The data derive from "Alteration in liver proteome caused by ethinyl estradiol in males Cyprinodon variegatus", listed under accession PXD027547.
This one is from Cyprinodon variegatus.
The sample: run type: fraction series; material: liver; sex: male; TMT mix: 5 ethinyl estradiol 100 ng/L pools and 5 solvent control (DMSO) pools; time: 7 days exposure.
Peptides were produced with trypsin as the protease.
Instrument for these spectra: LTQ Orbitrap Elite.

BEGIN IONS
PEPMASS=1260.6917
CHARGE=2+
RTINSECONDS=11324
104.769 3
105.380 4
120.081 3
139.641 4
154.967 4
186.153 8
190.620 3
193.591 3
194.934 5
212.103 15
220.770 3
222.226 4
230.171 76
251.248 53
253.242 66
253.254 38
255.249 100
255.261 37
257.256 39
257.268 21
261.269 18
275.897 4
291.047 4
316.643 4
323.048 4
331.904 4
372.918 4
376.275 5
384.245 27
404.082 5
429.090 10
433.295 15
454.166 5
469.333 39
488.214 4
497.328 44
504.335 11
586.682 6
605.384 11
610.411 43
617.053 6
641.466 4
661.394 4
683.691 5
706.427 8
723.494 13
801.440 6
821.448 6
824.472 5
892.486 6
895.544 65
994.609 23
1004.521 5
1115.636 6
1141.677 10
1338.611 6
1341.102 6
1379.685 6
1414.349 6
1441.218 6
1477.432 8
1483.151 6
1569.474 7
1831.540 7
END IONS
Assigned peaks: 230.17 [whole tag], 895.54 [b7], 497.33 [b3], 610.41 [b4], 469.33 [a3], 384.25 [b2], 994.61 [b8], 433.30 [y2], 723.49 [b5], 504.34 [y3], 605.38 [y4], 1141.68 [b9], 706.43 [y5], 1379.69 [y11], 892.49 [y7], 821.45 [y6], 1004.52 [y8-NH3], 376.28 [y1], 488.21 [int. PNFE], 120.08 [imm(F)]
Assignment: [TMT6plex]-PGILLGDVFPNFEADTTAGK[TMT6plex]
Chance of being right: 99%
Modified residues: a TMT 6/10/11-plex tag on the N-terminus and a TMT 6/10/11-plex tag on K20; Elemental formula: C110[13C]8H184N24[15N]2O34; Calculated monoisotopic mass: 2519.3677 Da; Matched intensity: 43%; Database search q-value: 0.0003; Protein: Peroxiredoxin-6 (A0A3Q2E494); Position in protein: 2-21; Organism: Cyprinodon variegatus; Precursor neutral mass: 2519.369 Da; Order not shown by the fragments: P1-G2, G6-D7, P10-E13